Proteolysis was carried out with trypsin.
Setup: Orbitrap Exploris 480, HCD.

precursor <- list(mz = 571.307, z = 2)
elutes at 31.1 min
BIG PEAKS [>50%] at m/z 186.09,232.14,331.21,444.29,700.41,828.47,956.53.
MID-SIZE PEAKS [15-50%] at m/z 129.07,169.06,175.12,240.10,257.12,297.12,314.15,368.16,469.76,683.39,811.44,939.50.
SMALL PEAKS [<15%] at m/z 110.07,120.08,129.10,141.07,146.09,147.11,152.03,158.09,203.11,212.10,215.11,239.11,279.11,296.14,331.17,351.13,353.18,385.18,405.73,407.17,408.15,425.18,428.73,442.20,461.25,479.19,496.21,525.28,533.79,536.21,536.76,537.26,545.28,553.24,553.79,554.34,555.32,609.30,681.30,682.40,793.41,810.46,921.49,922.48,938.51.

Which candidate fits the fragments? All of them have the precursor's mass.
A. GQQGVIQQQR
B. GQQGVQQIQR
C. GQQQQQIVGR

C
Matched ions (b and y): 5 for A, 5 for B and 10 for C.

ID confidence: confident, 99%
Annotated peaks: a2 (158.09), b2-NH3 (169.06), y1 (175.12), b2 (186.09), y2-NH3 (215.11), y2 (232.14), int QQ (257.12), b3-H2O (296.14), b3-NH3 (297.12), b3 (314.15), y3 (331.21), int QQQ (385.18), b4-NH3 (425.18), b4 (442.20), y4 (444.29), b5-NH3 (553.24), y5-NH3 (555.32), b6-NH3 (681.30), y6-NH3 (683.39), y6 (700.41), y7-NH3 (811.44), y7 (828.47), y8-NH3 (939.50), y8 (956.53)